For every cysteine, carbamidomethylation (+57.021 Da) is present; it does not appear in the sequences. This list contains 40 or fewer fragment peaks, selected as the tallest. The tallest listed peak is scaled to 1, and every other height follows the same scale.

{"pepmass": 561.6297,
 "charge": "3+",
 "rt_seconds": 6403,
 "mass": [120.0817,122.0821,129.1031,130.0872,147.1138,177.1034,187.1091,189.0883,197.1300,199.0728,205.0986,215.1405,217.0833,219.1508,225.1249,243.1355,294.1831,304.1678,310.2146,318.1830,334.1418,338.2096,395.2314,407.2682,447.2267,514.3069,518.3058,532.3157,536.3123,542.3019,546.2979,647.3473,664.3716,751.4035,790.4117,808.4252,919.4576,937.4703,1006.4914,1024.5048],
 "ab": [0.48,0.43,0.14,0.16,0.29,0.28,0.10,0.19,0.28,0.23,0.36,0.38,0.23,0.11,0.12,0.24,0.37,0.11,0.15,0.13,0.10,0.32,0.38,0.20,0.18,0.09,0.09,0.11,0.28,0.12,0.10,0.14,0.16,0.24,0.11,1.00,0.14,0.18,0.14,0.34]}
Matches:
1. ELIGFVSEGSQELFK, 0.99
Modified residues: none; Formula: C77H119N17O25; Monoisotopic mass: 1681.8563 Da; Bond coverage: 10 of 14; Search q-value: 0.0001; From protein: Putative salivary protein (8037993, Q4PN05); Position in protein: 80-94; Protein's organism: Ixodes scapularis; Measured neutral mass: 1681.867 Da
Matched peaks: 147.1138 -> y1 | 294.1831 -> y2 | 407.2682 -> y3 | 536.3123 -> y4 | 664.3716 -> y5 | 751.4035 -> y6 | 808.4252 -> y7 | 937.4703 -> y8 | 1024.5048 -> y9 | 243.1355 -> b2 | 129.1031 -> y1-H2O | 130.0872 -> y1-NH3 | 518.3058 -> y4-H2O | 647.3473 -> y5-NH3 | 790.4117 -> y7-H2O | 919.4576 -> y8-H2O | 1006.4914 -> y9-H2O | 225.1249 -> b2-H2O | 338.2096 -> b3-H2O | 395.2314 -> b4-H2O | 542.3019 -> b5-H2O | 215.1405 -> a2 | 177.1034 -> int. GF-CO | 187.1091 -> int. VS | 189.0883 -> int. SE-CO | 199.0728 -> int. SE-H2O | 205.0986 -> int. GF | 217.0833 -> int. SE | 304.1678 -> int. GFV | 318.1830 -> int. IGF | 120.0817 -> immonium F

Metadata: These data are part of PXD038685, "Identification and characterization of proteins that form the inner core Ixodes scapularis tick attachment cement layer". The study's record names Ixodes scapularis and Oryctolagus cuniculus. Conditions of this sample: extract: urea protein extract, trypsin digest. Protease used: trypsin. Instrument: Q Exactive HF.